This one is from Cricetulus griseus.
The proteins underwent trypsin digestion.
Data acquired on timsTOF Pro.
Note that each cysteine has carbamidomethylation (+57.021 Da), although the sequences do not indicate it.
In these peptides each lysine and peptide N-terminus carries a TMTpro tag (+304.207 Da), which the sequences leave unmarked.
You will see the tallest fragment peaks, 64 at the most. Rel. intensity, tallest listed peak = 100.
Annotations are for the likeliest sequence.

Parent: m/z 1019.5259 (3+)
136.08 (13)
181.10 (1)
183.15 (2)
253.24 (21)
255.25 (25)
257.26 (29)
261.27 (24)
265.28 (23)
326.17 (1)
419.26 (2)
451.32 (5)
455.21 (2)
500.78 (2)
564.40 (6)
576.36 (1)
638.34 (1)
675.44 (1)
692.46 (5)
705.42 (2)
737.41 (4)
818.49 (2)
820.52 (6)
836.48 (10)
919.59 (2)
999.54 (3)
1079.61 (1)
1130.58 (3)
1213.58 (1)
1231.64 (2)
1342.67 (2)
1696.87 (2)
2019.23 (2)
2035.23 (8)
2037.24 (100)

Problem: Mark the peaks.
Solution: 136.08 = Y immonium, 326.17 = internal PID, 451.32 = y1, 455.21 = internal EPID, 564.40 = y2, 638.34 = b3, 675.44 = y3-NH3, 692.46 = y3, 737.41 = b4, 820.52 = y4, 836.48 = b5, 919.59 = y5, 999.54 = b6, 1079.61 = y6, 1130.58 = b7, 1231.64 = b8, 1342.67 = b9-H2O, 1696.87 = y11

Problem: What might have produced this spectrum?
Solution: GFEVVYMTEPIDEYCVQQLK
Confidence: secure
Also possible: none

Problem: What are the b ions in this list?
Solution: b3, b4, b5, b6, b7 and b8.

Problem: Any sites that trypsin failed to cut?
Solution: None were missed.